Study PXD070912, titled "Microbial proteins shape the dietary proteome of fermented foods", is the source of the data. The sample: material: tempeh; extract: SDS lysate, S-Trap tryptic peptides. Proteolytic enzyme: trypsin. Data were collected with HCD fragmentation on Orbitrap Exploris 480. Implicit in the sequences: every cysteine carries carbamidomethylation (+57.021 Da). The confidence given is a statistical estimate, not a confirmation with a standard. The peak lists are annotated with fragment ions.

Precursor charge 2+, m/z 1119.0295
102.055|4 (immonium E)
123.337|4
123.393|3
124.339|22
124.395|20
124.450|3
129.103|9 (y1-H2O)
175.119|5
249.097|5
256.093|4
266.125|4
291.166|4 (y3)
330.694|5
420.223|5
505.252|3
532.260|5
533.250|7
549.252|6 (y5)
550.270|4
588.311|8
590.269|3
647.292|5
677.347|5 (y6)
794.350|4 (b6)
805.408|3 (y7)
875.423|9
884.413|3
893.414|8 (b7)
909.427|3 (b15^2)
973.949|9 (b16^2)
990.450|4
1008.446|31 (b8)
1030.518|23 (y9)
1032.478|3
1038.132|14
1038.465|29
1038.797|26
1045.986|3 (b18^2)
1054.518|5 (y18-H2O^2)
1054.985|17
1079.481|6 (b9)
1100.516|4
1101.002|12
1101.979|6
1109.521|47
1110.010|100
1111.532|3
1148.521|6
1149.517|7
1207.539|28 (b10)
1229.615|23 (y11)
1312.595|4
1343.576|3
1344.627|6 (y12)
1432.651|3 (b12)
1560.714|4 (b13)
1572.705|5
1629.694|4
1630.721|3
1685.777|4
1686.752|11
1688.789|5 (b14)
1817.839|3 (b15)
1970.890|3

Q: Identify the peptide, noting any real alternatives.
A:
  [Gln->pyro-Glu]-QRESYFVDAQPQQKEEGSK, probability 99%

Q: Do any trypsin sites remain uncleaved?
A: missed=2; after R2 and K14.